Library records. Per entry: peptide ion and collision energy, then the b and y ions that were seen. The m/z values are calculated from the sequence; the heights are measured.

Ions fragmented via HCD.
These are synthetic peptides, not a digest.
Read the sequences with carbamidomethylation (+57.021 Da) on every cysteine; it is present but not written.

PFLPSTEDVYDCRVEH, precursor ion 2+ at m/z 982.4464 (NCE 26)
156.077   11.6% (y1)
245.128   62.8% (b2)
285.119   3.5% (y2)
358.213   34.9% (b3)
384.188   1.3% (y3)
455.265   2.9% (b4)
540.289   1.7% (y4)
542.297   2.1% (b5)
643.345   1.4% (b6)
700.320   21.8% (y5)
711.801   2.5% (y11++)
755.317   1.8% (y12++)
772.388   2.3% (b7)
803.844   100.0% (y13++)
815.346   6.8% (y6)
840.390   0.7% (b14++)
860.386   39.4% (y14++)
887.415   3.9% (b8)
904.912   7.1% (b15++)
933.920   4.5% (y15++)
978.410   12.4% (y7)
986.483   2.7% (b9)
1077.478   10.3% (y8)
1149.546   1.2% (b10)
1192.505   8.1% (y9)
1264.573   4.8% (b11)
1321.548   5.6% (y10)
1422.595   3.2% (y11)
1509.627   3.3% (y12)
1606.680   39.3% (y13)
1679.773   1.2% (b14)
1719.764   1.3% (y14)
1808.816   2.7% (b15)

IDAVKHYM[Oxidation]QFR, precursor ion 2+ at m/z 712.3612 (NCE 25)
175.119   20.2% (y1)
229.118   9.0% (b2)
300.155   42.3% (b3)
399.224   29.6% (b4)
513.253   25.0% (y7++)
562.787   8.2% (y8++)
597.281   15.1% (y4)
598.306   100.0% (y9++)
760.345   19.2% (y5)
827.441   12.7% (b7)
897.404   67.0% (y6)
1025.499   29.8% (y7)

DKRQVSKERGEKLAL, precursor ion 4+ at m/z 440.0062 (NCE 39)
132.102   100.0% (y1)
200.619   2.2% (b3++)
203.139   41.6% (y2)
244.129   4.1% (b2)
264.648   5.0% (b4++)
314.182   3.6% (b5++)
400.230   39.2% (b3)
421.746   4.6% (b7++)
438.569   6.8% (b11+++)
458.267   4.2% (y8++)
481.267   38.3% (b12+++)
505.298   14.2% (y13+++)
518.962   23.3% (b13+++)
522.314   8.6% (y9++)
528.289   17.7% (b4)
542.641   9.5% (b14+++)
564.318   10.2% (b9++)
565.830   12.3% (y10++)
627.357   5.3% (b5)
657.350   38.3% (b11++)
714.389   6.2% (b6)
721.397   63.1% (b12++)
971.527   3.4% (b8)

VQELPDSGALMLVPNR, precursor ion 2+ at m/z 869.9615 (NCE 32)
175.119   16.4% (y1)
228.134   85.5% (b2)
357.177   100.0% (b3)
386.215   64.9% (y3)
470.261   9.1% (b4)
485.283   18.2% (y4)
598.367   8.9% (y5)
635.335   2.2% (y12++)
729.408   9.3% (y6)
842.492   9.0% (y7)
913.529   3.3% (y8)
970.550   5.3% (y9)
1057.582   15.2% (y10)
1172.609   3.6% (y11)
1254.640   1.9% (b12)
1269.662   53.6% (y12)
1382.746   3.1% (y13)
1511.789   3.8% (y14)

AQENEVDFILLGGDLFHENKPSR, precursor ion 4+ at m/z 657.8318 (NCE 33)
175.119   2.7% (y1)
200.103   1.4% (b2)
262.151   0.6% (y2)
329.146   0.8% (b3)
359.204   11.3% (y3)
434.225   7.6% (y7++)
452.893   0.7% (y12+++)
487.299   2.8% (y4)
490.588   3.7% (y13+++)
507.759   4.9% (y8++)
528.283   0.5% (y14+++)
564.301   9.0% (y9++)
572.231   0.9% (b5)
601.342   7.6% (y5)
621.815   3.3% (y10++)
650.326   14.5% (y11++)
671.299   2.1% (b6)
678.836   100.0% (y12++)
730.384   9.2% (y6)
735.378   62.9% (y13++)
786.326   0.7% (b7)
791.920   11.4% (y14++)
810.408   1.1% (y21+++)
867.443   12.1% (y7)
933.395   1.0% (b8)
1014.512   4.9% (y8)
1046.479   10.3% (b9)
1127.596   1.0% (y9)
1159.563   2.5% (b10)
1356.666   1.3% (y12)

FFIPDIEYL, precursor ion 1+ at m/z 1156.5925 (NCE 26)
295.144   15.9% (b2)
408.228   6.1% (b3)
620.308   13.0% (b5)
733.392   9.2% (b6)
749.372   100.0% (y6)
862.456   25.1% (y7)

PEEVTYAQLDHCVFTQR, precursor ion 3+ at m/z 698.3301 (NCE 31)
175.119   38.5% (y1)
227.103   100.0% (b2)
303.178   8.5% (y2)
356.145   91.4% (b3)
455.214   29.4% (b4)
474.229   24.7% (y7++)
551.294   27.0% (y4)
556.261   14.9% (b5)
652.314   12.7% (y10++)
687.833   35.5% (y11++)
769.364   56.6% (y12++)
810.393   55.7% (y6)
819.888   79.9% (y13++)
869.422   67.6% (y14++)
918.420   17.8% (b8)
933.944   73.5% (y15++)
947.452   35.4% (y7)
998.465   32.1% (y16++)
1062.479   31.1% (y8)
1175.563   28.1% (y9)
1303.621   17.8% (y10)

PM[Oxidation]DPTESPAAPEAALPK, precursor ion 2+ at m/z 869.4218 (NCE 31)
147.113   13.3% (y1)
244.166   100.0% (y2)
245.095   39.6% (b2)
357.250   11.5% (y3)
360.122   73.1% (b3)
428.287   5.5% (y4)
457.175   2.4% (b4)
499.324   10.1% (y5)
558.223   4.1% (b5)
687.265   20.5% (b6)
689.864   6.2% (y14++)
725.419   36.5% (y7)
747.378   2.5% (y15++)
774.297   20.3% (b7)
796.456   6.5% (y8)
942.387   6.3% (b9)
964.546   52.0% (y10)
1013.424   28.9% (b10)
1051.578   30.8% (y11)
1180.621   8.0% (y12)
1281.668   4.8% (y13)
1378.721   34.0% (y14)
1381.594   5.5% (b14)
1493.748   13.2% (y15)

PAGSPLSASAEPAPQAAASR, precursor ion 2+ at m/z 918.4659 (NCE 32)
169.097   12.2% (b2)
175.119   3.7% (y1)
226.119   14.9% (b3)
262.151   2.9% (y2)
313.151   37.7% (b4)
333.188   5.9% (y3)
404.225   5.6% (y4)
410.203   6.5% (b5)
475.262   5.7% (y5)
523.287   11.7% (b6)
610.320   5.4% (b7)
657.326   2.2% (y14++)
681.357   5.9% (b8)
700.374   22.1% (y7)
762.394   8.5% (y16++)
768.389   2.8% (b9)
771.411   3.9% (y8)
839.426   3.4% (b10)
868.464   100.0% (y9)
968.468   9.2% (b11)
997.506   21.8% (y10)
1068.543   21.9% (y11)
1136.558   2.0% (b13)
1155.575   41.7% (y12)
1226.612   23.5% (y13)
1313.644   30.4% (y14)
1426.729   5.7% (y15)
1523.781   28.9% (y16)
1667.835   3.8% (y18)

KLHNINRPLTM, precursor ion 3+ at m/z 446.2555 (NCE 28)
150.058   94.6% (y1)
190.126   2.4% (b3++)
242.186   3.2% (b2)
247.148   11.2% (b4++)
251.106   40.8% (y2)
303.690   13.6% (b5++)
360.711   2.2% (b6++)
379.245   16.4% (b3)
422.739   2.0% (y7++)
438.762   20.7% (b7++)
461.243   8.1% (y4)
487.288   7.6% (b8++)
493.288   11.8% (b4)
543.830   92.6% (b9++)
548.290   7.5% (y9++)
594.354   100.0% (b10++)
604.832   9.0% (y10++)
606.372   2.2% (b5)
617.344   8.8% (y5)
731.387   44.7% (y6)
844.471   5.4% (y7)
876.516   0.8% (b7)
958.514   4.3% (y8)